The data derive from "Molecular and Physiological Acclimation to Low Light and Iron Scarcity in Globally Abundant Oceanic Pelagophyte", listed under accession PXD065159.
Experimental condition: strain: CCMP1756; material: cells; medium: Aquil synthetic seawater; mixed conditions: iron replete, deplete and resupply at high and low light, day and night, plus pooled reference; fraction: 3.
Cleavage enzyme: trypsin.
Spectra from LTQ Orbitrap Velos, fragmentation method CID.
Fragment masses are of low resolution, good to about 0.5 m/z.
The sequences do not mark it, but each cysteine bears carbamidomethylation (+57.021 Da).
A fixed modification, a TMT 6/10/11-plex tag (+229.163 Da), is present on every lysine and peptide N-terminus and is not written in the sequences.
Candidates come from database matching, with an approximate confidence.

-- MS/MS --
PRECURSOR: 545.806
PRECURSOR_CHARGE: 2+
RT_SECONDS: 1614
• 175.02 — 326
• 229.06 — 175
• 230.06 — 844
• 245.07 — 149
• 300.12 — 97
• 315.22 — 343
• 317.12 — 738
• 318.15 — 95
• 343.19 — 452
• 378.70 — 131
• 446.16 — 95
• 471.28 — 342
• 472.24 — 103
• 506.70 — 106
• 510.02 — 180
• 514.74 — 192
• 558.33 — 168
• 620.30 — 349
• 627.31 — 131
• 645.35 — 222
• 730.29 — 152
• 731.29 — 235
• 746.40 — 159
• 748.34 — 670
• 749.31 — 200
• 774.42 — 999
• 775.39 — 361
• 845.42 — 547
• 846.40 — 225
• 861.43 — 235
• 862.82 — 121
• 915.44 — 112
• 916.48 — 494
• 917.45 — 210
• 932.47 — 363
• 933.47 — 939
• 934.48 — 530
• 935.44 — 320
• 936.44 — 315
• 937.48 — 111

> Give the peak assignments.
175.02 y1, 229.06 y2-NH3, 300.12 y3-NH3, 315.22 a1, 317.12 y3, 343.19 b1, 446.16 y4, 471.28 b2, 472.24 b2 13C, 558.33 b3, 620.30 y6, 627.31 b4-H2O, 645.35 b4, 730.29 y7-H2O, 731.29 y7-NH3, 746.40 a5, 748.34 y7, 749.31 y7 13C, 774.42 b5, 775.39 b5 13C, 845.42 b6, 846.40 b6 13C, 916.48 b7, 917.45 b7 13C

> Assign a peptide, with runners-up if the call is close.
IQSSEAAR
Certainty: 99%

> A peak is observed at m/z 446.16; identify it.
For m/z 446.16, the assignment is y4: the last 4 residues (EAAR), charge 1+.